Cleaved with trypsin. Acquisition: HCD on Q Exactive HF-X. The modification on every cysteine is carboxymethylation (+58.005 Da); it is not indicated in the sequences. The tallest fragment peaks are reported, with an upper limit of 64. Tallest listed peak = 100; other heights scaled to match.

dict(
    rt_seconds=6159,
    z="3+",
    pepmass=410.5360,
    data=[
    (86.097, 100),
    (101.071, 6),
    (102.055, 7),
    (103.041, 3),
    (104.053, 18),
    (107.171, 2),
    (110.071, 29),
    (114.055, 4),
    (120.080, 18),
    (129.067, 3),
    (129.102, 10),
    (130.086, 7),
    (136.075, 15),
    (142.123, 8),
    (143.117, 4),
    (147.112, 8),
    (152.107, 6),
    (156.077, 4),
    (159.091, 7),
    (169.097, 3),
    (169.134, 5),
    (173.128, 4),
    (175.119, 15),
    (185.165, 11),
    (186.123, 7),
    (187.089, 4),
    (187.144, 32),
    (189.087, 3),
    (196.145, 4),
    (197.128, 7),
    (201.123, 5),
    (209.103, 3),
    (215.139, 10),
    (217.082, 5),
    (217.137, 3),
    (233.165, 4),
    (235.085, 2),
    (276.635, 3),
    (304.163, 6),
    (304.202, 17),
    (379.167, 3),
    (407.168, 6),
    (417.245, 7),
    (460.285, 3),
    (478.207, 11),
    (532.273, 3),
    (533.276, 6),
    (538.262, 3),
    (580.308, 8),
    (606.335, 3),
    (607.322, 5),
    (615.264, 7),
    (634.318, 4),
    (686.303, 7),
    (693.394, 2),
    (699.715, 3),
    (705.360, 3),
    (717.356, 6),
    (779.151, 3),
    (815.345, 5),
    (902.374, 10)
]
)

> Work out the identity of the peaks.
y1 +R at 175.119; y3 +AC at 407.168; y4 +A at 478.207; y5 +H at 615.264; y6 +A at 686.303; y7 +E at 815.345; y8 +S at 902.374; b2 +LT at 215.139; b2-H2O at 197.128; a2 at 187.144; int(LS-CO) at 173.128; int(SE-CO) at 189.087; int(LS) at 201.123; int(AH) at 209.103; int(SE) at 217.082; immonium L/I at 86.097; immonium E at 102.055; immonium H at 110.071

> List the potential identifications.
LTLSEAHAACR, 0.99

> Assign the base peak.
m/z 86.097 = immonium L/I; the immonium ion of leucine or isoleucine.

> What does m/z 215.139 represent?
m/z 215.139, ion b2, the first 2 residues (LT), charge 1+.

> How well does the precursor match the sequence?
Theoretical m/z 410.5363; mass error -0.7 ppm.

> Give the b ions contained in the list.
b2.